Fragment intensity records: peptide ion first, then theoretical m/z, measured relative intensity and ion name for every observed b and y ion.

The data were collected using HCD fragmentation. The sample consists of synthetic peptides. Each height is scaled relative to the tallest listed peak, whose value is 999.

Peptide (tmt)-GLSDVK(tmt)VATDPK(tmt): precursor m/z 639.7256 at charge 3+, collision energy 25
	473.328; 666 <y2>
	602.335; 166 <b4>
	658.421; 166 <y8^2+>
	722.924; 999 <b10^2+>

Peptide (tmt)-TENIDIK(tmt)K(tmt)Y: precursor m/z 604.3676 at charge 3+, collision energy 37
	182.081; 230 <y1>
	331.218; 90 <b1>
	448.802; 60 <y3^2+>
	460.260; 140 <b2>
	505.344; 999 <y4^2+>
	539.339; 170 <y2>
	562.858; 50 <y5^2+>
	574.303; 210 <b3>
	619.400; 70 <y6^2+>
	636.882; 80 <b7^2+>
	676.421; 80 <y7^2+>
	687.387; 110 <b4>
	740.942; 160 <y8^2+>
	802.414; 969 <b5>
	896.597; 80 <y3>
	915.498; 90 <b6>
	1009.681; 60 <y4>
	1124.708; 100 <y5>

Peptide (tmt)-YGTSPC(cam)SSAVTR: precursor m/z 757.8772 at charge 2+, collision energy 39
	175.119; 909 <y1>
	276.167; 140 <y2>
	393.234; 500 <b1>
	450.255; 260 <b2>
	533.304; 130 <y5>
	551.303; 330 <b3>
	620.336; 310 <y6>
	638.335; 999 <b4>
	877.420; 519 <y8>
	895.418; 140 <b6>
	964.452; 290 <y9>
	1065.499; 90 <y10>
	1069.482; 200 <b8>
	1122.521; 689 <y11>
	1140.519; 290 <b9>
	1239.588; 210 <b10>

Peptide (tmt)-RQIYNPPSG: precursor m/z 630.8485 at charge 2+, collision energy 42
	163.071; 40 <y2>
	260.124; 799 <y3>
	357.177; 999 <y4>
	386.271; 180 <b1>
	395.742; 250 <b4^2+>
	452.764; 999 <b5^2+>
	501.290; 470 <b6^2+>
	514.330; 100 <b2>
	549.817; 50 <b7^2+>
	593.333; 20 <b8^2+>
	627.414; 120 <b3>
	790.477; 180 <b4>
	904.520; 749 <b5>

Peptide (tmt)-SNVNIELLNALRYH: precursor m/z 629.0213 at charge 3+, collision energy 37
	156.077; 190 <y1>
	317.202; 20 <b1>
	319.140; 70 <y2>
	330.185; 20 <y5^2+>
	387.206; 40 <y6^2+>
	431.245; 340 <b2>
	443.748; 130 <y7^2+>
	475.241; 70 <y3>
	500.290; 40 <y8^2+>
	530.314; 350 <b3>
	588.325; 150 <y4>
	644.357; 999 <b4>
	659.362; 190 <y5>
	757.441; 270 <b5>
	773.405; 569 <y6>
	783.962; 90 <b12^2+>
	865.494; 20 <b13^2+>
	886.489; 839 <y7>
	999.573; 310 <y8>
	1128.616; 100 <y9>
	1241.700; 10 <y10>

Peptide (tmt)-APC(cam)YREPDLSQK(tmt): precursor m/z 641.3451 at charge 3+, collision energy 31
	301.207; 320 <b1>
	376.276; 100 <y1>
	439.231; 100 <b5^2+>
	458.769; 100 <y6^2+>
	503.753; 220 <b6^2+>
	504.334; 90 <y2>
	558.291; 100 <b3>
	591.366; 190 <y3>
	609.792; 999 <b8^2+>
	666.334; 40 <b9^2+>
	682.872; 40 <y9^2+>
	704.450; 539 <y4>
	709.850; 40 <b10^2+>
	721.354; 50 <b4>
	773.880; 30 <b11^2+>
	811.414; 709 <y11^2+>
	819.477; 30 <y5>
	916.530; 260 <y6>
	1045.573; 50 <y7>
	1218.578; 30 <b8>

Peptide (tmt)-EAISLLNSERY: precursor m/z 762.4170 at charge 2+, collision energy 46
	182.081; 40 <y1>
	338.182; 200 <y2>
	359.213; 739 <b1>
	391.196; 60 <y6^2+>
	430.250; 729 <b2>
	467.225; 40 <y3>
	543.334; 559 <b3>
	554.257; 50 <y4>
	630.366; 999 <b4>
	668.300; 50 <y5>
	743.450; 380 <b5>
	781.384; 60 <y6>
	856.534; 120 <b6>
	894.468; 40 <y7>
	970.577; 20 <b7>
	981.500; 70 <y8>
	1094.584; 30 <y9>
	1165.621; 80 <y10>

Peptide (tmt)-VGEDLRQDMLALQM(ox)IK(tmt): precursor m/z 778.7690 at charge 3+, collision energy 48
	329.239; 310 <b1>
	376.276; 829 <y1>
	386.260; 180 <b2>
	450.261; 110 <b6^2+>
	489.360; 260 <y2>
	514.290; 90 <b7^2+>
	515.303; 230 <b3>
	571.804; 430 <b8^2+>
	630.330; 999 <b4>
	636.395; 10 <y3>
	637.324; 130 <b9^2+>
	693.866; 140 <b10^2+>
	729.385; 190 <b11^2+>
	743.414; 150 <b5>
	785.927; 40 <b12^2+>
	849.956; 30 <b13^2+>
	899.515; 20 <b6>
	1142.600; 40 <b8>
	1273.641; 20 <b9>
	1386.725; 20 <b10>
	1457.762; 20 <b11>

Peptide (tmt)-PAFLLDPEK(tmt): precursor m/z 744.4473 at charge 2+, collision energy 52
	327.223; 80 <b1>
	359.203; 10 <y4^2+>
	376.276; 549 <y1>
	398.260; 999 <b2>
	505.318; 110 <y2>
	545.328; 519 <b3>
	602.371; 420 <y3>
	658.413; 130 <b4>
	717.398; 10 <y4>
	771.497; 20 <b5>
	886.524; 40 <b6>

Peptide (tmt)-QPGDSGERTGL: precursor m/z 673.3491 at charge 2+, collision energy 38
	132.102; 30 <y1>
	189.123; 50 <y2>
	290.171; 30 <y3>
	358.229; 999 <b1>
	446.272; 120 <y4>
	455.282; 10 <b2>
	494.738; 40 <y10^2+>
	512.303; 20 <b3>
	528.767; 100 <b8^2+>
	579.291; 20 <b9^2+>
	607.802; 60 <b10^2+>
	627.330; 360 <b4>
	632.336; 20 <y6>
	714.362; 40 <b5>
	719.368; 639 <y7>
	771.383; 50 <b6>
	834.395; 30 <y8>
	891.417; 50 <y9>
	900.426; 80 <b7>
	988.469; 709 <y10>

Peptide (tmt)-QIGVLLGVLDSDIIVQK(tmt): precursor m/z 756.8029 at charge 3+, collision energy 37
	302.205; 20 <y3^2+>
	358.229; 80 <b1>
	376.276; 649 <y1>
	471.313; 80 <b2>
	504.334; 809 <y2>
	528.334; 100 <b3>
	603.403; 999 <y3>
	627.403; 619 <b4>
	716.487; 709 <y4>
	740.487; 739 <b5>
	829.571; 120 <y5>
	853.571; 450 <b6>
	910.592; 889 <b7>
	944.598; 80 <y6>
	1009.661; 519 <b8>
	1031.630; 100 <y7>
	1122.745; 90 <b9>
	1146.657; 120 <y8>
	1237.772; 80 <b10>
	1259.741; 50 <y9>
	1439.831; 190 <b12>
	1552.915; 20 <b13>